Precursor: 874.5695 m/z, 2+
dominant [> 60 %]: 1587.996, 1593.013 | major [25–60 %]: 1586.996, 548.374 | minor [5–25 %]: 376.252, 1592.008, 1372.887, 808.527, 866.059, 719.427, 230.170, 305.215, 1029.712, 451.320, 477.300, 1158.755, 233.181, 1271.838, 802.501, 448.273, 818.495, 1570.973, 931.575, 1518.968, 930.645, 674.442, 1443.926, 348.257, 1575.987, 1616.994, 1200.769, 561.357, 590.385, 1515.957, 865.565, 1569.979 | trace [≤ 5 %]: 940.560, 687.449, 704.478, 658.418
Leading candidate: (+304.21)-ATLEVILRPK(+304.21)
Confidence: near certain
Formula: C68[13C]14H144N16[15N]4O20 | Calculated mass: 1747.1217 Da | Precursor error: +1.6 ppm | Bonds covered: 9 of 9 | Protein match: Exosome complex component RRP46 (EXOSC5, Q9NQT4) | Protein's organism: Homo sapiens | Precursor neutral mass: 1747.124 Da | Order taken from the database: none
Peak labels: tag ion = 305.215, a1 = 348.257, b1 = 376.252, y1 = 451.320, b2 = 477.300, y2 = 548.374, b3 = 590.385, y3-NH3 = 687.449, y3 = 704.478, b4 = 719.427, b5 = 818.495, precursor-H2O++ = 865.565, precursor-NH3++ = 866.059, y5 = 930.645, b6 = 931.575, y6 = 1029.712, y7 = 1158.755, b8 = 1200.769, y8 = 1271.838, y9 = 1372.887

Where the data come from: Biological source: Homo sapiens. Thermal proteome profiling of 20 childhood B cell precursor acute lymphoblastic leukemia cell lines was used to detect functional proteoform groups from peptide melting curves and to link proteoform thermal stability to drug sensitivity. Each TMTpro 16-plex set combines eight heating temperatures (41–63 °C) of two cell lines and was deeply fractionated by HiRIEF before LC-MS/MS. The enzyme used for digestion was trypsin. How were the spectra acquired? On Q Exactive HF, using HCD.